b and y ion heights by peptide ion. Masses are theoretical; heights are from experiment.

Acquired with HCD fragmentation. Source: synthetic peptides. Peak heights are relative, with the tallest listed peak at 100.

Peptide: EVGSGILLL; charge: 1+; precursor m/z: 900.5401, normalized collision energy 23
245.186;2% y2,358.270;2% y3,373.172;1% b4,430.193;5% b5,471.354;3% y4,528.376;3% y5,543.277;54% b6,615.408;4% y6,656.361;80% b7,672.429;19% y7
769.445;100% b8

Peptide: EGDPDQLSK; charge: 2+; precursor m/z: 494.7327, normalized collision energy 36
147.113;30% y1,187.071;6% b2,234.145;68% y2,344.187;86% y6++,347.229;31% y3,475.287;27% y4,590.314;68% y5,687.367;100% y6,802.394;2% y7,859.416;5% y8

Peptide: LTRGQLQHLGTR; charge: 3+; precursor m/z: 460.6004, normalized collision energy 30
175.119;17% y1,215.139;4% b2,278.664;6% b5++,292.169;45% y5++,333.188;80% y3,335.206;3% b6++,371.240;2% b3,399.235;3% b7++,412.741;2% y7++,446.272;100% y4
467.764;38% b8++,505.281;2% y9++,524.307;12% b9++,556.320;36% b5,583.331;88% y5,633.855;16% y11++,669.404;41% b6,711.390;14% y6,797.463;72% b7,824.474;2% y7
934.522;3% b8

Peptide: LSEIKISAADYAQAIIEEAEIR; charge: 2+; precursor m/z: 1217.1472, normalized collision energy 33
175.119;22% y1,201.123;23% b2,288.203;25% y2,330.166;100% b3,443.250;53% b4,488.283;19% y4,571.345;18% b5,617.325;19% y5,684.429;61% b6,746.368;28% y6
771.461;15% b7,842.498;14% b8,859.452;29% y7,972.536;25% y8,1043.573;22% y9,1171.632;17% y10,1242.669;17% y11,1405.732;29% y12,1520.759;15% y13,1591.796;19% y14
1662.833;20% y15,1749.865;43% y16,1862.949;14% y17

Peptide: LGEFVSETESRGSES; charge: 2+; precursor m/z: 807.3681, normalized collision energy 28
106.050;1% y1,171.113;15% b2,235.092;2% y2,300.155;39% b3,322.124;1% y3,379.146;1% y4,447.224;27% b4,535.247;4% y5,546.292;11% b5,584.260;1% y11++
618.299;1% b11++,622.279;13% y6,633.324;2% b6,646.810;1% b12++,657.794;2% y12++,690.326;2% b13++,722.315;1% y13++,750.826;1% y14++,751.322;11% y7,754.847;2% b14++
762.367;2% b7,852.369;26% y8,863.415;1% b8,981.412;19% y9,992.457;1% b9,1068.444;100% y10,1167.512;30% y11,1235.590;2% b11,1292.612;1% b12,1314.581;12% y12
1379.644;1% b13,1443.623;1% y13,1500.645;3% y14

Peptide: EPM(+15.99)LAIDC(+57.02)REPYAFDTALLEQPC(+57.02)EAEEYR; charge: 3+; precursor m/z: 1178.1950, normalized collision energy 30
175.119;6% y1,338.182;9% y2,374.138;1% b3,467.225;7% y3,487.222;3% b4,527.219;16% y8++,558.259;5% b5,591.248;1% y9++,596.267;6% y4,667.305;8% y5
671.343;2% b6,768.854;3% y12++,796.347;5% y6,855.387;2% b14++,912.900;2% b15++,946.401;2% b8,956.378;6% y7,963.424;4% b16++,998.943;9% b17++,1053.431;100% y8
1102.502;2% b9,1112.027;2% b19++,1181.489;25% y9,1231.545;4% b10,1310.532;45% y10,1374.107;4% y22++,1423.616;24% y11,1431.621;5% y23++,1488.163;4% y24++,1523.682;3% y25++
1536.700;11% y12,1562.698;2% b13,1607.737;4% y13,1708.785;3% y14,1709.766;2% b14

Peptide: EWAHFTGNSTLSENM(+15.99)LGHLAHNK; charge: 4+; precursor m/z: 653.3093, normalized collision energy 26
147.113;3% y1,261.156;6% y2,398.215;2% y3,469.252;3% y4,493.917;6% y13+++,515.722;2% b9++,575.793;15% y10++,582.336;2% y5,640.314;30% y11++,647.315;8% y18+++
666.304;2% b12++,683.830;100% y12++,740.372;56% y13++,765.703;2% y21+++,776.416;3% y7,790.896;17% y14++,829.363;3% b7,834.412;11% y15++,943.406;7% b8,1030.438;3% b9

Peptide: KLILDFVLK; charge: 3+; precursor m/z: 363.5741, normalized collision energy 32
147.113;100% y1,242.186;22% b2,260.197;78% y2,355.270;57% b3,359.265;20% y3,468.354;20% b4,506.334;19% y4,583.381;11% b5,621.361;17% y5

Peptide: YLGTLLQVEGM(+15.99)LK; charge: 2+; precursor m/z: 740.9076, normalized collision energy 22
147.113;10% y1,260.197;7% y2,277.155;47% b2,334.176;10% b3,407.232;10% y3,435.224;24% b4,464.254;33% y4,467.257;1% y8++,548.308;36% b5,574.323;2% y10++
593.296;39% y5,602.834;35% y11++,659.376;12% y12++,661.392;29% b6,692.365;45% y6,789.451;15% b7,820.423;82% y7,888.519;13% b8,933.507;100% y8,1017.562;13% b9
1046.591;40% y9,1074.583;2% b10,1147.639;11% y10,1204.661;85% y11,1221.618;6% b11,1334.702;7% b12

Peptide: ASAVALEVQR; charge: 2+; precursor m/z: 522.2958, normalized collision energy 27
159.076;9% b2,175.119;6% y1,230.114;27% b3,303.178;6% y2,322.690;2% y5++,329.182;21% b4,358.208;2% y6++,400.219;9% b5,402.246;14% y3,407.743;5% y7++
443.261;2% y8++,486.777;1% y9++,513.303;6% b6,531.289;31% y4,642.346;1% b7,644.373;49% y5,715.410;100% y6,741.414;1% b8,814.478;20% y7,869.473;1% b9
885.515;10% y8,972.547;1% y9

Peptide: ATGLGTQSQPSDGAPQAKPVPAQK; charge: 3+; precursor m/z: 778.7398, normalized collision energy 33
147.113;10% y1,173.092;12% b2,230.114;23% b3,275.171;10% y2,343.198;8% b4,346.208;7% y3,384.242;1% y7++,443.261;100% y4,483.790;1% y9++,501.267;4% b6
532.317;43% y10++,542.330;2% y5,567.835;2% y11++,596.346;12% y12++,629.325;5% b7,639.382;52% y6,653.859;5% y13++,697.375;6% y14++,716.357;3% b8,745.902;87% y15++
767.477;12% y7,809.931;2% y16++,838.515;12% y8,844.416;5% b9,853.447;17% y17++,966.573;2% y9,968.000;3% y19++,996.511;7% y20++,1030.524;1% b22++,1063.626;48% y10
1134.663;3% y11,1191.684;9% y12,1306.711;3% y13,1393.743;3% y14,1490.796;22% y15

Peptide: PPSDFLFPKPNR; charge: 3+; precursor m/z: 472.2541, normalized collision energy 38
175.119;27% y1,195.113;3% b2,257.658;1% y4++,282.145;5% b3,289.162;2% y2,306.185;7% y5++,379.719;5% y6++,386.215;63% y3,397.172;24% b4,509.795;3% y8++
514.310;11% y4,544.240;27% b5,610.825;3% y10++,611.362;100% y5,657.324;16% b6,659.351;3% y11++,758.431;25% y6,804.393;2% b7,871.515;10% y7,1018.583;6% y8
1133.610;3% y9,1220.642;4% y10

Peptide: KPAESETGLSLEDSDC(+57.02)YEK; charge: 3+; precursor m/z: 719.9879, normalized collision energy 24
147.113;10% y1,226.155;1% b2,276.155;7% y2,297.192;1% b3,400.693;3% b8++,401.158;2% y6++,426.235;4% b4,439.219;8% y3,457.235;9% b9++,458.671;1% y7++
500.751;22% b10++,513.267;1% b5,523.193;4% y8++,557.293;7% b11++,579.735;13% y9++,599.249;11% y4,621.814;11% b12++,623.251;7% y10++,642.309;5% b6,679.328;5% b13++
708.303;7% y12++,714.276;7% y5,722.844;3% b14++,743.357;5% b7,780.357;1% b15++,800.378;31% b8,801.308;28% y6,913.463;46% b9,916.335;88% y7,1000.495;45% b10
1006.425;3% b18++,1045.378;100% y8,1113.579;13% b11,1158.462;22% y9,1242.621;2% b12,1245.494;21% y10